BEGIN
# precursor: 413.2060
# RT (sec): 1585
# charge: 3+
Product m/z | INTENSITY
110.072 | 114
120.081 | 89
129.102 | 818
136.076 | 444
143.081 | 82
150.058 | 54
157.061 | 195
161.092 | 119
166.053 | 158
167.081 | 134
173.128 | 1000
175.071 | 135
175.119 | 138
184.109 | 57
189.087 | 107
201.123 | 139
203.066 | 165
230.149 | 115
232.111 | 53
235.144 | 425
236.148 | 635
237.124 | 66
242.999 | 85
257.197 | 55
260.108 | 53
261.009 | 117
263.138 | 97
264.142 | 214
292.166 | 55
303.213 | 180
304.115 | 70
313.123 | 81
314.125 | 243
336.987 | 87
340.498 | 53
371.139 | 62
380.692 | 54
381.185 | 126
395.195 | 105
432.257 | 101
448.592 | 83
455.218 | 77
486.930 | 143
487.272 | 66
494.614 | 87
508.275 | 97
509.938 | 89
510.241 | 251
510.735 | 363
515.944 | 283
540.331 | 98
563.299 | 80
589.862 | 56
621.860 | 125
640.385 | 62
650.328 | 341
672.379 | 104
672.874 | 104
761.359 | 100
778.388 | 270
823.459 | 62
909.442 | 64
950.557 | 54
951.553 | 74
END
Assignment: SLQMQSMEKR (firm, 99%)
Modifications: none
Molecular formula: C49H88N16O17S2
Theoretical neutral mass: 1236.5955 Da
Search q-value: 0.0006
Protein match: Ankyrin repeat domain-containing protein 54 (ANKRD54, Q6NXT1)
Position in protein: 291-300
Species: Homo sapiens
Neutral mass: 1236.596 Da
Order not fixed by the main ion series: S1-L2
Explained peaks: 173.13 a2, 175.12 y1, 201.12 b2, 303.21 y2, 380.69 y6-H2O 2+, 381.19 y6-NH3 2+, 432.26 y3, 455.22 y7 2+, 510.24 y8-H2O 2+, 510.74 y8-NH3 2+, 563.30 y4, 650.33 y5, 761.36 y6-NH3, 778.39 y6

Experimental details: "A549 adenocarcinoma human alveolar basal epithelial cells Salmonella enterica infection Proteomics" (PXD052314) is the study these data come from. The study covers Escherichia coli and Homo sapiens. Recorded for this sample: strain: A549; material: cells. Protease digestion: not performed. Acquired on Orbitrap Exploris 480 with HCD.